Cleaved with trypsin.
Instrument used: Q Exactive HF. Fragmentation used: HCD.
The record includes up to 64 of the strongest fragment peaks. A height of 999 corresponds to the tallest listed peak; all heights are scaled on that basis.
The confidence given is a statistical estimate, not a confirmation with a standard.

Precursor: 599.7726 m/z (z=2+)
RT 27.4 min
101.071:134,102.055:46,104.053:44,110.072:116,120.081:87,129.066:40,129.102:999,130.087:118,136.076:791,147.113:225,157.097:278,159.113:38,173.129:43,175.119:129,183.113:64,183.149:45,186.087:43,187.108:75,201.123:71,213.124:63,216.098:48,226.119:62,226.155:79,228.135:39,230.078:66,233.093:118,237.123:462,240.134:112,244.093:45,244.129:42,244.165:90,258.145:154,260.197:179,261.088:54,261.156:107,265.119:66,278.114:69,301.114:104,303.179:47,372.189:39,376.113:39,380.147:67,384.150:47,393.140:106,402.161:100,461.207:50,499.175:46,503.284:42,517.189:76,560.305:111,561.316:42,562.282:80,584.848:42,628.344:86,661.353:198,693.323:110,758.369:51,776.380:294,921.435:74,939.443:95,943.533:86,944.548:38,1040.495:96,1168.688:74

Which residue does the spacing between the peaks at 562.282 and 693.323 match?
Observed 131.041, residue mass 131.040, matched to methionine (M).

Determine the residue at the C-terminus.
Lysine, symbol K.

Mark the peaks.
- y1 +K, 147.11
- y2 +N, 261.16
- y5 +TAE, 562.28
- y6 +M, 693.32
- y8 +DL, 921.44
- b2 +YN, 278.11
- b3 +D, 393.14
- y1-H2O, 129.10
- y1-NH3, 130.09
- y2-NH3, 244.13
- y3-H2O, 372.19
- b2-NH3, 261.09
- b3-NH3, 376.11
- internal-DLMT, 461.21
- imm(E), 102.06
- imm(M), 104.05
- imm(Y), 136.08

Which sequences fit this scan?
YNDLMTAENK - 99%

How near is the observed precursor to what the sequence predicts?
By calculation the m/z is 599.7741, which means an error of -2.5 ppm.

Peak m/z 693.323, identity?
m/z 693.323 is due to y6, that is, the last 6 residues (MTAENK), charge 1+.

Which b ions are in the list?
b2 and b3.